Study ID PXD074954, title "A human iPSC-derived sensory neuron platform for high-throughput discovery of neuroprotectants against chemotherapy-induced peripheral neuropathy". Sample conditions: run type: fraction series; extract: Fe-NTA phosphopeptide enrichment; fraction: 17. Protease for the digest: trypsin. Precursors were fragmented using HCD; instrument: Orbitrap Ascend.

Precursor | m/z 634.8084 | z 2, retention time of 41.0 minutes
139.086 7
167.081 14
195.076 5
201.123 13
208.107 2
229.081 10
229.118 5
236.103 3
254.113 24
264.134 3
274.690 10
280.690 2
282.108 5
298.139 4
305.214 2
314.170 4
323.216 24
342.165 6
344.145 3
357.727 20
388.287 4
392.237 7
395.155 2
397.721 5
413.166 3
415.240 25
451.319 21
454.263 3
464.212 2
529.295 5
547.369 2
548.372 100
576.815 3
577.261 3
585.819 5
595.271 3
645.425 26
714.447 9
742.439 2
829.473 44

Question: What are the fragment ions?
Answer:
451.319 y1
548.372 y2
645.425 y3
229.081 b2
342.165 b3
714.447 y4-H3PO4
357.727 y4-H3PO4^2+
829.473 y5-H3PO4
415.240 y5-H3PO4^2+
529.295 y7-H3PO4^2+
314.170 a3
585.819 precursor-H3PO4^2+
201.123 internal DL-CO
229.118 internal DL
344.145 internal DLD
305.214 tag ion

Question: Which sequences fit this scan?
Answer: {"(+42.01)-ADLDS(+79.97)PPK(+304.21)": "99%"}